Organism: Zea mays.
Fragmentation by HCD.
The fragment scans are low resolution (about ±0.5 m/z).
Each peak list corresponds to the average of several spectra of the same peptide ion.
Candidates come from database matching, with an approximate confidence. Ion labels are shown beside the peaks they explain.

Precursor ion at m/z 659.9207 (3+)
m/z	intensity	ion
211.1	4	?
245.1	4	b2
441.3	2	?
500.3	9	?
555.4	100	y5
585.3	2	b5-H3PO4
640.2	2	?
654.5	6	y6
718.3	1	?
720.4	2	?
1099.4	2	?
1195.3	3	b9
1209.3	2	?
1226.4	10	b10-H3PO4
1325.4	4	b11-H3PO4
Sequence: DERS[+79.9663]DDS[+79.9663]DDEVPIGLR (confidence 90%)
Theoretical neutral mass: 1976.7402 Da
Cleavages seen: 4 of 15
Order not fixed by the main ion series: D1-E2, R3-D9, P12-R16